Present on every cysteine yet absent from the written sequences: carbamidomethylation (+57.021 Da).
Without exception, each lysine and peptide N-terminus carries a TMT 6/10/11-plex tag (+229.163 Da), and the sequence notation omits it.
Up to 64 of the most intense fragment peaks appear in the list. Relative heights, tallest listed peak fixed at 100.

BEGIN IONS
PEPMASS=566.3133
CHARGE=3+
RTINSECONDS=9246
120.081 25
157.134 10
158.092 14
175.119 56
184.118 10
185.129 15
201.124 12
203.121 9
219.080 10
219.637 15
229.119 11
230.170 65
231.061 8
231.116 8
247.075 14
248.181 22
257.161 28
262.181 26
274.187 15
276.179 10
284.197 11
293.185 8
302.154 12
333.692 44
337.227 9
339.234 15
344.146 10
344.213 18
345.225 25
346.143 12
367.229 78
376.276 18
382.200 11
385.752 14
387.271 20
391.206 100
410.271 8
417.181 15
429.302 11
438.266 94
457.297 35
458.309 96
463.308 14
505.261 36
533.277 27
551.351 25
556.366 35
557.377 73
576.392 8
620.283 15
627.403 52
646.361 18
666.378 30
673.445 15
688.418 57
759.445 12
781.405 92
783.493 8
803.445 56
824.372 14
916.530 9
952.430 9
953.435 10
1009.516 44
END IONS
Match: HALDDLDMVAIVR 0.99
Chemical formula: C71[13C]4H126N19[15N]O22S | Calculated mass: 1695.9181 Da | Share of listed intensity explained: 74% | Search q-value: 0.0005 | Source protein: X-ray repair cross-complementing protein 5 (XRCC5, P13010) | Protein positions: 382-394 | Species: Homo sapiens | Termini: one end was not made by the enzyme | Residues whose order the peaks leave open: none
Peak assignments: y(1)+ (175.12); y(2)+ (274.19); y(3)+ (387.27); y(4)+ (458.31); y(5)+ (557.38); y(6)+ (688.42); y(7)+ (803.45); y(8)+ (916.53); b(1)+ (367.23); b(1)++ (184.12); b(2)+ (438.27); b(2)++ (219.64); b(3)+ (551.35); b(3)++ (276.18); b(4)+ (666.38); b(4)++ (333.69); b(5)+ (781.41); b(5)++ (391.21); b(7)+ (1009.52); b(7)++ (505.26); y(1)-NH3+ (158.09); y(2)-NH3+ (257.16); b(5)-H2O++ (382.20); a(1)+ (339.23); a(2)+ (410.27); int. AL-CO (157.13); int. AL (185.13); int. LD-CO (201.12); int. MV-CO (203.12); int. DM-CO (219.08); int. LD (229.12); int. DD (231.06); int. MV (231.12); int. DM (247.08); int. VAI (284.20); int. MVA (302.15); int. LDD (344.15); int. DMV (346.14); int. DMVA (417.18); intact tag (230.17)

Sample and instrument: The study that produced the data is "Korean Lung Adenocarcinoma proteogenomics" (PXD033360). This one is from Homo sapiens. Experimental condition: material: lung tissue; clinical group: never-smoker lung adenocarcinoma without EGFR or ALK alteration; extract: tryptic peptides, high-pH reversed-phase fraction, global proteome; fraction: 10. Digestion protease: trypsin. The instrument was Q Exactive, and the fragmentation method was HCD.